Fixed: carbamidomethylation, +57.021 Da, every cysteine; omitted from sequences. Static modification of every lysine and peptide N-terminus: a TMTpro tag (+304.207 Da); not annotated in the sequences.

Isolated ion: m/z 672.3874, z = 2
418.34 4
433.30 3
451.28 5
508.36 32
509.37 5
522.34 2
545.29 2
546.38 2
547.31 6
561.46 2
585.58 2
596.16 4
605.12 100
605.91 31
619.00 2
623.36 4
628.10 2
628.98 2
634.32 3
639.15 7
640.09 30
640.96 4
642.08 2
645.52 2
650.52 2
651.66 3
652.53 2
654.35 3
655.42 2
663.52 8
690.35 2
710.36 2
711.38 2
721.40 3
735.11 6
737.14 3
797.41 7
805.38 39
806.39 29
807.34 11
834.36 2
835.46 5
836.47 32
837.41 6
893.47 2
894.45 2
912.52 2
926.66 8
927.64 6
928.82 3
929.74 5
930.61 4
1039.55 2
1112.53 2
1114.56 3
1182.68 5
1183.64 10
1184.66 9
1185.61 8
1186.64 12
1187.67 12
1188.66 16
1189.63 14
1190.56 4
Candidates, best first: {"LESSN[Deamidated]GK": 0.98}
Modifications: deamidation on N5
Chemical formula: C45[13C]14H100N10[15N]4O20
Protein match: Putative RNA-binding protein Luc7-like 1 (LUC7L, Q9NQ29)
Stretches of unproven order: none
Fragment assignments:
mz,ion
451.28,y1
508.36,y2
623.36,y3
710.36,y4
797.41,y5
926.66,y6
418.34,b1
547.31,b2
634.32,b3
721.40,b4
836.47,b5
893.47,b6
433.30,y1-H2O
663.52,precursor-H2O^2+
509.37,y2 M+1
837.41,b5 M+1
927.64,y6 M+1

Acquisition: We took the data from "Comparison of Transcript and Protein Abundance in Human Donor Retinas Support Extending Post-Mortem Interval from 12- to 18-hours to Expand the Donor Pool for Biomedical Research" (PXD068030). Organism of origin: Homo sapiens. Sample conditions: material: retina (macular punch inferior to fovea); mixed in multiplex: post-mortem interval 12 h and 18 h, 7 donors; fraction: high pH fraction 22% acetonitrile. Enzyme used for proteolysis: trypsin. The instrument was Orbitrap Eclipse, and the fragmentation method was CID. Fragments were measured at unit resolution, so match them within 0.5 m/z.